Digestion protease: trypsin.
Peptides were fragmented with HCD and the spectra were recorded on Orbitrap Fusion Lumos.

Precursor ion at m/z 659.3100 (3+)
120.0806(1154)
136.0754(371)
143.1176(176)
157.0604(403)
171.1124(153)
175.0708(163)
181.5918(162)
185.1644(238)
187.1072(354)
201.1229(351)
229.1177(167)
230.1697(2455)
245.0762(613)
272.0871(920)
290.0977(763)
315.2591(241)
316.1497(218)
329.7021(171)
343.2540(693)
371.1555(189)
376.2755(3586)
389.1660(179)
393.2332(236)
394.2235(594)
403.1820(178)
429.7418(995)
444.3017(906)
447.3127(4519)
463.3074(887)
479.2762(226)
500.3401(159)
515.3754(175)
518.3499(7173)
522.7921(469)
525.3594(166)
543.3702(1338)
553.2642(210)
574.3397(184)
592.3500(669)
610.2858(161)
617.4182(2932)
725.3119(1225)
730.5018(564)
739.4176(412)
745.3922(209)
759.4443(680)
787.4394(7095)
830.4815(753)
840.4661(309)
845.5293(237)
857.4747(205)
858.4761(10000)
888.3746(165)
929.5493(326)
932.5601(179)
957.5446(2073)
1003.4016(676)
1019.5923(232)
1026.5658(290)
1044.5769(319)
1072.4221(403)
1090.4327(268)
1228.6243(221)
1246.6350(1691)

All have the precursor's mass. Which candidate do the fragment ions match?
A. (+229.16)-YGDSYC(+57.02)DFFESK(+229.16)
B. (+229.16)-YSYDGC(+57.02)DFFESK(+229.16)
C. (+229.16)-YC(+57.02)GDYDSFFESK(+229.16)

Best fit: C
Matches among the b and y ions: 6 for A, 6 for B and 11 for C.

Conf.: confident
Peak annotations:
376.2755  y1
463.3074  y2
592.3500  y3
739.4176  y4
393.2332  b1
553.2642  b2
610.2858  b3
725.3119  b4
888.3746  b5
1003.4016  b6
1090.4327  b7
574.3397  y3-H2O
1072.4221  b7-H2O
120.0806  immonium F
136.0754  immonium Y
230.1697  tag ion
Likely co-fragmented peptide: (+229.16)-LTVDEAVSSDLVAAK(+229.16), 3+, precursor 659.38. Ions: b2 444.3017, y2 447.3127, y3 518.3499, b3 543.3702, y4 617.4182, y5 730.5018, b5 787.4394, y6 845.5293, b6 858.4761, y7 932.5601, b7 957.5446, y8 1019.5923, b8 1044.5769, b10 1246.6350